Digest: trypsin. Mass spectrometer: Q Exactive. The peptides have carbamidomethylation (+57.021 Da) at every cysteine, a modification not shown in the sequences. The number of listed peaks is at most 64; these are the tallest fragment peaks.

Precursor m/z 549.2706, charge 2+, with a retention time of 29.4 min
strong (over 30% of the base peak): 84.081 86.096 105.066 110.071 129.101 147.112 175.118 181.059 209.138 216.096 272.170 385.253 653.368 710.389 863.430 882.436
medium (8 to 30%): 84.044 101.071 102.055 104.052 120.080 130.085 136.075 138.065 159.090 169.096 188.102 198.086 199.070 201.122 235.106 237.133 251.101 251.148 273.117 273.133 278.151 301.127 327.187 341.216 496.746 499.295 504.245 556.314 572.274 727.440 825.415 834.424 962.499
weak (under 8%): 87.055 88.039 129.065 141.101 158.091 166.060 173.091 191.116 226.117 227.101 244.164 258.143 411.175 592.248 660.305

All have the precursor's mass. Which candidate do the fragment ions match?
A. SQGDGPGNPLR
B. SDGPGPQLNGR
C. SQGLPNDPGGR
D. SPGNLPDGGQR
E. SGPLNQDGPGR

A. Series b and y, matched ions: 11 for A, 1 for B, 5 for C, 1 for D and 1 for E.

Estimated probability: 99%
Fragment annotation: [(84.044, "imm. Q-NH3"), (86.096, "imm. L/I"), (87.055, "imm. N"), (88.039, "imm. D"), (101.071, "imm. Q"), (158.091, "y1-NH3"), (175.118, "y1"), (188.102, "a2"), (198.086, "b2-H2O"), (199.070, "b2-NH3"), (216.096, "b2"), (273.117, "b3"), (327.187, "y6++"), (385.253, "y3"), (496.746, "y10-H2O++"), (499.295, "y4"), (556.314, "y5"), (653.368, "y6"), (710.389, "y7"), (825.415, "y8"), (882.436, "y9")]